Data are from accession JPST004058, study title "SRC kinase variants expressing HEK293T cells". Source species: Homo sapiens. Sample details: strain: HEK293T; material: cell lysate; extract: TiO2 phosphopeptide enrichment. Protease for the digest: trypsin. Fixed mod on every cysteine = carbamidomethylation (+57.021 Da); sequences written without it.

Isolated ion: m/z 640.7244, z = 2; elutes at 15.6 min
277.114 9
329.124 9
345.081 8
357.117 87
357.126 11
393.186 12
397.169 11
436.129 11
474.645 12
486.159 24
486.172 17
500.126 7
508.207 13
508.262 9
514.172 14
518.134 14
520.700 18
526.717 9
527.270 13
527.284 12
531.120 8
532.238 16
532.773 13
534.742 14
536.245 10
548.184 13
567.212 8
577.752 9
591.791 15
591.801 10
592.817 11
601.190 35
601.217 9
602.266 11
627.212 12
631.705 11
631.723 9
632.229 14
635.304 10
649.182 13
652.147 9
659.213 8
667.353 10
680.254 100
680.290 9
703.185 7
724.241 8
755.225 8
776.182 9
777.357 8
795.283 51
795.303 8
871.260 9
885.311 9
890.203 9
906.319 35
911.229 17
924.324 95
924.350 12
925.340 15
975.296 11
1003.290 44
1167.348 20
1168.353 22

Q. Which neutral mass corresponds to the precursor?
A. 1279.434 Da, i.e. (m/z − 1.00728) × 2.

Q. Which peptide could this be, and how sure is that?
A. IY(ph)EDGDDDMK
Probability: 99%

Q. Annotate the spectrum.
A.
- 680.254: y6
- 924.324: y8
- 357.117: b2
- 795.283: y7
- 1003.290: b8
- 601.190: b4
- 906.319: y8-18
- 486.159: b3
- 1168.353: y9 M+1
- 1167.348: y9
- 632.229: precursor-18^2 M+1
- 508.207: y4
- 393.186: y3
- 975.296: a8
- 631.723: precursor-18^2
- 329.124: a2
- 755.225: b6-18

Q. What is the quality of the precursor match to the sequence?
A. Taking 640.7231 as the calculated m/z, the error equals +2.1 ppm.

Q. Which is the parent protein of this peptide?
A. Calcyclin-binding protein (CACYBP, Q9HB71), residues 198 to 207.